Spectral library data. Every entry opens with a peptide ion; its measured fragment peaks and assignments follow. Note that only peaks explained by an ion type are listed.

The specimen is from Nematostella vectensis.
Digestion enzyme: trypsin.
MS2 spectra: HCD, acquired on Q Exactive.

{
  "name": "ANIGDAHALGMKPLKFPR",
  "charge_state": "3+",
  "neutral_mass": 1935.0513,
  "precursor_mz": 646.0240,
  "productMz": [169.061, 186.087, 379.240, 547.330, 629.377, 640.348, 697.904, 733.426, 757.473, 790.940, 819.448, 824.426, 875.987, 876.496, 1073.627, 1186.724],
  "ab": [201, 835, 249, 110, 131, 162, 185, 242, 569, 127, 1000, 207, 277, 409, 154, 174],
  "label": ["b2-NH3", "b2", "y6(2+)", "y4", "y11(2+)", "precursor-NH3(3+)", "y12(2+)", "y13(2+)", "y6", "y14(2+)", "y15(2+)", "b16-NH3(2+)", "y16(2+)", "y16(2+) iso1", "y9", "y10"]
}
Reliability: secure, 99%

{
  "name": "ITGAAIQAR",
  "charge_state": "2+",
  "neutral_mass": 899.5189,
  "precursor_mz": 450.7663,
  "productMz": [74.061, 84.045, 86.097, 101.071, 175.119, 187.144, 215.139, 230.113, 254.149, 374.217, 487.299, 558.339, 686.394, 787.441],
  "ab": [92, 46, 1000, 59, 95, 265, 128, 17, 43, 21, 46, 69, 271, 81],
  "label": ["T immonium", "Q-NH3 immonium", "L/I immonium", "Q immonium", "y1", "a2", "b2", "internal TGA", "b3-H2O", "y3", "y4", "y5", "y7", "y8"]
}
Reliability: secure, 99%

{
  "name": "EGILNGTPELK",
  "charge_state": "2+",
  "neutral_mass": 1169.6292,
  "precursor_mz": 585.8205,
  "productMz": [84.045, 84.081, 86.097, 87.056, 102.056, 129.102, 130.087, 147.113, 169.061, 187.071, 260.196, 300.155, 486.294, 644.362, 741.381, 758.404, 871.488],
  "ab": [81, 422, 1000, 79, 57, 575, 109, 146, 44, 161, 70, 121, 139, 121, 44, 174, 117],
  "label": ["E-H2O immonium", "K-NH3 immonium", "L/I immonium", "N immonium", "a1", "y1-H2O", "y1-NH3", "y1", "b2-H2O", "b2", "y2", "b3", "y4", "y6", "y7-NH3", "y7", "y8"]
}
Reliability: secure, 99%

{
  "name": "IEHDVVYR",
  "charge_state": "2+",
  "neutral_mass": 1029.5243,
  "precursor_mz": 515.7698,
  "productMz": [72.081, 84.045, 86.097, 102.055, 110.072, 112.087, 136.076, 158.092, 175.119, 215.139, 239.113, 243.134, 249.098, 253.093, 267.108, 321.155, 338.182, 362.182, 380.193, 382.136, 394.706, 437.250, 450.222, 459.227, 495.216, 536.322, 651.345, 788.405, 917.447],
  "ab": [227, 72, 570, 50, 941, 29, 65, 40, 204, 191, 34, 85, 66, 115, 57, 39, 67, 32, 56, 22, 1000, 90, 188, 122, 36, 156, 331, 175, 36],
  "label": ["V immonium", "E-H2O immonium", "L/I immonium", "E immonium", "H immonium", "R-NH3 immonium", "Y immonium", "y1-NH3", "y1", "a2", "internal EH-CO", "b2", "internal EH-H2O", "internal HD", "internal EH", "y2-NH3", "y2", "b3-H2O", "b3", "internal EHD", "y6(2+)", "y3", "y7-H2O(2+)", "y7(2+)", "b4", "y4", "y5", "y6", "y7"]
}
Reliability: secure, 99%